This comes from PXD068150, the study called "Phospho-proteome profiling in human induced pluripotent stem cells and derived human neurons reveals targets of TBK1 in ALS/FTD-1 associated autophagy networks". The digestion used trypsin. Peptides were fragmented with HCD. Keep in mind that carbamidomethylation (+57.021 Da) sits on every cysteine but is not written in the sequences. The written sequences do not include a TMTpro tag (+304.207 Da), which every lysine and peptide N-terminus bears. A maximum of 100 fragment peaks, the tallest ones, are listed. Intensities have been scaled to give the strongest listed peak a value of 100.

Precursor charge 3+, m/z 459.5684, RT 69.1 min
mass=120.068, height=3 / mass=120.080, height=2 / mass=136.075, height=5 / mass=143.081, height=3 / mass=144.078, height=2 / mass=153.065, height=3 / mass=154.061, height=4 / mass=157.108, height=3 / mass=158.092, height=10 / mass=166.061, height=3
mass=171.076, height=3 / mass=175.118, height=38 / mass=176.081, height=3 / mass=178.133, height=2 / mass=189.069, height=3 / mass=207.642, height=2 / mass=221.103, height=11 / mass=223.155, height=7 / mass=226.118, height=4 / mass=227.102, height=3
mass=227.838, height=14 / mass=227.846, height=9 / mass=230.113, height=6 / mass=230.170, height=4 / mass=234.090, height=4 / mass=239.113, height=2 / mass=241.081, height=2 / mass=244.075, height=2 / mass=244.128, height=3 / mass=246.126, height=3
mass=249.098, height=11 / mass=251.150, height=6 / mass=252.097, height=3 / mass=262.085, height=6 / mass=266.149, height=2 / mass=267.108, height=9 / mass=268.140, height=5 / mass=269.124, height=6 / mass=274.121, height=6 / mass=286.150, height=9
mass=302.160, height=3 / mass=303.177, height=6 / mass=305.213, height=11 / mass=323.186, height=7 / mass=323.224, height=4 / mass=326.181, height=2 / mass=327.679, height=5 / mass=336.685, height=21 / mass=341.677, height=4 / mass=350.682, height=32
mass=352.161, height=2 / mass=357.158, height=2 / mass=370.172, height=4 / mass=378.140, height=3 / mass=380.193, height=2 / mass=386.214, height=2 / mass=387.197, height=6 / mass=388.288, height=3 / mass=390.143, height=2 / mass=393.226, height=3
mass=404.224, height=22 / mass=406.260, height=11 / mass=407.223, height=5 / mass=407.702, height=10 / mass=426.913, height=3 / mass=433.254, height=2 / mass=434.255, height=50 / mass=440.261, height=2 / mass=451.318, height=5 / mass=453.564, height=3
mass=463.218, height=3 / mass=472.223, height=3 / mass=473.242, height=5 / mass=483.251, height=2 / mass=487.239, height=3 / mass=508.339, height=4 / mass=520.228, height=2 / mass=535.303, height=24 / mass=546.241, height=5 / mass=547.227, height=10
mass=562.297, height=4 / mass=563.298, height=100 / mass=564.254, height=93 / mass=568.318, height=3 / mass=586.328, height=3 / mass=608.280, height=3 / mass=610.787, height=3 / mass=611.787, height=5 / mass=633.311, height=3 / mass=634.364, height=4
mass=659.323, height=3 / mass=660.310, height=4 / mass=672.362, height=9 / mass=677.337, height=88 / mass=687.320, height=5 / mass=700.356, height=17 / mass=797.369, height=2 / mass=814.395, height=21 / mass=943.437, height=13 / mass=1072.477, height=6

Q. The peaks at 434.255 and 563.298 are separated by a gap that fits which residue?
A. The spacing of 129.043 matches glutamate (E), whose residue mass is 129.043.

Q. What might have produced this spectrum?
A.
* EEHLCTQR (firm)

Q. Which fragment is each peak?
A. 157.108 [y1-H2O], 158.092 [y1-NH3], 175.118 [y1], 223.155 [internal-HL-CO], 230.113 [internal-TQ], 234.090 [internal-CT-CO], 239.113 [internal-EH-CO], 244.075 [internal-CT-H2O], 246.126 [internal-LC-CO], 249.098 [internal-EH-H2O], 251.150 [internal-HL], 262.085 [internal-CT], 267.108 [internal-EH], 274.121 [internal-LC], 286.150 [y2-NH3], 303.177 [y2], 305.213 [tag ion], 341.677 [b3-H2O++], 350.682 [b3++], 380.193 [internal-EHL], 386.214 [y3-H2O], 387.197 [y3-NH3], 390.143 [internal-CTQ], 404.224 [y3], 406.260 [a1], 407.223 [b4++], 407.702 [y6++], 434.255 [b1], 453.564 [prec-H2O+++], 463.218 [y7-H2O++], 472.223 [y7++], 487.239 [b5++], 535.303 [a2], 546.241 [y4-H2O], 547.227 [y4-NH3], 563.298 [b2], 564.254 [y4], 659.323 [y5-H2O], 660.310 [y5-NH3], 672.362 [a3], 677.337 [y5], 700.356 [b3], 797.369 [y6-NH3], 814.395 [y6], 943.437 [y7]

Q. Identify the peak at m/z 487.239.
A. The annotation at m/z 487.239 is b5++, which stands for the first 5 residues (EEHLC), charge 2+.